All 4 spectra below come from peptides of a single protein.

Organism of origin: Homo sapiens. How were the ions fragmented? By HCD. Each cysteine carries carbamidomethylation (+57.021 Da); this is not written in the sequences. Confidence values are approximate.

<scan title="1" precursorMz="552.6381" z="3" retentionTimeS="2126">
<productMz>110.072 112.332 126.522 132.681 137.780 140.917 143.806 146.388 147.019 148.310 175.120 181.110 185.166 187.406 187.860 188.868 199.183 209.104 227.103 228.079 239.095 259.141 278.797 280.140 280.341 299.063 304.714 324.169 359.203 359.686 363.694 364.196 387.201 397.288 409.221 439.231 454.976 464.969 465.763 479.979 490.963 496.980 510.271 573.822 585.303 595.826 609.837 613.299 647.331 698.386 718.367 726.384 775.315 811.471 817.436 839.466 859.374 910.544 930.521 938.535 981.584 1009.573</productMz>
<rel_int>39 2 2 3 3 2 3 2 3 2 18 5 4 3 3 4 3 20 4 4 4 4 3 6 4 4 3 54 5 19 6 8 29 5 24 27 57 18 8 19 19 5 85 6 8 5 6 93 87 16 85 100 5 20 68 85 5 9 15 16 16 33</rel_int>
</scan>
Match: RTEPELLVAHAYTR
Match probability: 99%
Competing matches: none
Annotated peaks:
| m/z | ion |
|---|---|
| 110.072 | H immonium |
| 175.120 | y_1 |
| 181.110 | int AH-CO |
| 209.104 | int AH |
| 227.103 | int EP |
| 259.141 | y_2-NH3 |
| 280.140 | int AHA |
| 324.169 | y_5++ |
| 359.203 | a_3 |
| 359.686 | y_6++ |
| 363.694 | b_6++ |
| 387.201 | b_3 |
| 409.221 | y_7++ |
| 439.231 | y_3 |
| 465.763 | y_8++ |
| 510.271 | y_4 |
| 573.822 | b_10++ |
| 585.303 | a_5 |
| 613.299 | b_5 |
| 647.331 | y_5 |
| 698.386 | a_6 |
| 718.367 | y_6 |
| 726.384 | b_6 |
| 811.471 | a_7 |
| 817.436 | y_7 |
| 839.466 | b_7 |
| 910.544 | a_8 |
| 930.521 | y_8 |
| 938.535 | b_8 |
| 981.584 | a_9 |
| 1009.573 | b_9 |

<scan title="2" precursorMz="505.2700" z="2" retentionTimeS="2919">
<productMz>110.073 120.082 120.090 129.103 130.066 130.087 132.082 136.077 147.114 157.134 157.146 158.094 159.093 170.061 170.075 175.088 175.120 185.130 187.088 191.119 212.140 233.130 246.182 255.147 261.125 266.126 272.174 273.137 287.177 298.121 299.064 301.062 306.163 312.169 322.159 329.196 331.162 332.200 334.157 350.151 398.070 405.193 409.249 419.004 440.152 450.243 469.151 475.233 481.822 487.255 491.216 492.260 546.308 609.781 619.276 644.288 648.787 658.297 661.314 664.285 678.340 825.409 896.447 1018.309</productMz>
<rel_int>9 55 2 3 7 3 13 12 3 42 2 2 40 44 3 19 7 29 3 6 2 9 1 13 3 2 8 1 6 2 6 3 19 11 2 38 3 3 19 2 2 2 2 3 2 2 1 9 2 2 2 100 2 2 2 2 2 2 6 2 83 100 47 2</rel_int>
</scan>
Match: LAFWYGPR
Match probability: 99%
Competing matches: none
Annotated peaks:
| m/z | ion |
|---|---|
| 120.082 | F immonium |
| 136.077 | Y immonium |
| 157.134 | a_2 |
| 158.094 | y_1-NH3 |
| 159.093 | W immonium |
| 175.120 | y_1 |
| 185.130 | b_2 |
| 255.147 | y_2-NH3 |
| 272.174 | y_2 |
| 306.163 | int FW-CO |
| 312.169 | y_3-NH3 |
| 322.159 | int WY-CO |
| 329.196 | y_3 |
| 331.162 | y_5-NH3++ |
| 332.200 | b_3 |
| 334.157 | int FW |
| 350.151 | int WY |
| 405.193 | int AFW |
| 475.233 | y_4-NH3 |
| 492.260 | y_4 |
| 661.314 | y_5-NH3 |
| 678.340 | y_5 |
| 825.409 | y_6 |
| 896.447 | y_7 |

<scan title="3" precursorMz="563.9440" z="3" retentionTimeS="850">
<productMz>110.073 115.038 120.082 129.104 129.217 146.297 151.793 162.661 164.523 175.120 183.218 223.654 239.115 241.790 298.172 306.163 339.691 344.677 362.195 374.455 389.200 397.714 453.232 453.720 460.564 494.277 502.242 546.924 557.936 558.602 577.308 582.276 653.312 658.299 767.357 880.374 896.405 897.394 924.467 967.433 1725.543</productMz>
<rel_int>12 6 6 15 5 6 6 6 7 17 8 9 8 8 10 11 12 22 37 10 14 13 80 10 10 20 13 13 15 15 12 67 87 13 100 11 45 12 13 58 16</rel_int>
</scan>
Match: KEVHTQAENAEFMR
Match probability: 99%
Competing matches: none
Annotated peaks:
| m/z | ion |
|---|---|
| 110.073 | H immonium |
| 120.082 | F immonium |
| 175.120 | y_1 |
| 239.115 | int HT |
| 306.163 | y_2 |
| 362.195 | b_6++ |
| 389.200 | b_7-NH3++ |
| 397.714 | b_7++ |
| 453.232 | y_3 |
| 453.720 | b_8-NH3++ |
| 494.277 | b_4 |
| 557.936 | precursor-H2O+++ |
| 577.308 | b_5-H2O |
| 582.276 | y_4 |
| 653.312 | y_5 |
| 658.299 | y_11-H2O++ |
| 767.357 | y_6 |
| 896.405 | y_7 |
| 967.433 | y_8 |

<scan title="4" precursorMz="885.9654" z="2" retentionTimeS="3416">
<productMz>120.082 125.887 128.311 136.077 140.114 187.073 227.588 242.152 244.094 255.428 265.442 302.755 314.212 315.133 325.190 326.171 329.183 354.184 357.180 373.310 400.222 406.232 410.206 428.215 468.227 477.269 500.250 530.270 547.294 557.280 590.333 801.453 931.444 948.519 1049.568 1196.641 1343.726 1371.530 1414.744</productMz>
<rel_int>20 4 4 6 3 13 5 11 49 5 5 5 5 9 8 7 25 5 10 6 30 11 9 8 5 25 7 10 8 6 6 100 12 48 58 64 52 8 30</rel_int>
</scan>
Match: GEGLAFFTFPNIASATK
Match probability: 99%
Competing matches: none
Annotated peaks:
| m/z | ion |
|---|---|
| 120.082 | F immonium |
| 187.073 | b_2 |
| 242.152 | int GLA |
| 244.094 | b_3 |
| 325.190 | int PNI |
| 329.183 | a_4 |
| 357.180 | b_4 |
| 400.222 | a_5 |
| 406.232 | y_4 |
| 410.206 | b_5-H2O |
| 428.215 | b_5 |
| 477.269 | y_5 |
| 557.280 | b_6-H2O |
| 801.453 | y_8 |
| 948.519 | y_9 |
| 1049.568 | y_10 |
| 1196.641 | y_11 |
| 1414.744 | y_13 |

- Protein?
  Heme oxygenase 1 (HMOX1, P09601).

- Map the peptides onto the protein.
  KEVHTQAENAEFMR (22-35), LAFWYGPR (93-100), RTEPELLVAHAYTR (123-136), GEGLAFFTFPNIASATK (161-177).

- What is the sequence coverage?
  Of 288 residues, they cover 53 (18%).